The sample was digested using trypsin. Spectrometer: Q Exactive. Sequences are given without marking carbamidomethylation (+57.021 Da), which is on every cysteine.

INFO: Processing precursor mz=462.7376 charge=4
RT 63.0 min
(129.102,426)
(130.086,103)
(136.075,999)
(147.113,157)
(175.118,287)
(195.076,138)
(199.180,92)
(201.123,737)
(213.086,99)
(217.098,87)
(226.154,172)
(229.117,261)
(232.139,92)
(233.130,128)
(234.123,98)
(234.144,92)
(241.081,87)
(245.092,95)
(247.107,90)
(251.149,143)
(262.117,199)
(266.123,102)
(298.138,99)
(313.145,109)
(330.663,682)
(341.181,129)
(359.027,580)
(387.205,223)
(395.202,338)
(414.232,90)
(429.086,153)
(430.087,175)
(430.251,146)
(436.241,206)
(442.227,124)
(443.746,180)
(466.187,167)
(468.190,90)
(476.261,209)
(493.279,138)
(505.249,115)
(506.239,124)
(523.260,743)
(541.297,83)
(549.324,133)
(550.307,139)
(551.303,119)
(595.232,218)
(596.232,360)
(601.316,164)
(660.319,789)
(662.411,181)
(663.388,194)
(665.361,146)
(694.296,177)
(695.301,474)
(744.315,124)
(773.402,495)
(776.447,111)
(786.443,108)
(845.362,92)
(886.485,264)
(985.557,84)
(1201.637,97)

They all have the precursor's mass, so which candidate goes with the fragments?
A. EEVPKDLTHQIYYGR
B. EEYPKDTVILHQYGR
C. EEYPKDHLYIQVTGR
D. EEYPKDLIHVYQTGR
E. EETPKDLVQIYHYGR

B

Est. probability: 99%
Assigned peaks: 175.118 y(1); 232.139 y(2); 395.202 y(3); 523.260 y(4); 660.319 y(5); 330.663 y(5)^2; 773.402 y(6); 387.205 y(6)^2; 886.485 y(7); 443.746 y(7)^2; 985.557 y(8); 493.279 y(8)^2; 1201.637 y(10); 601.316 y(10)^2; 665.361 y(11)^2; 476.261 y(12)^3; 505.249 y(4)-18; 241.081 b(2)-18; 744.315 b(6)-18; 845.362 b(7)-18; 201.123 internal TV; 226.154 internal PK; 251.149 internal LH; 266.123 internal HQ; 341.181 internal PKD; 442.227 internal PKDT; 541.297 internal PKDTV; 136.075 imm. Y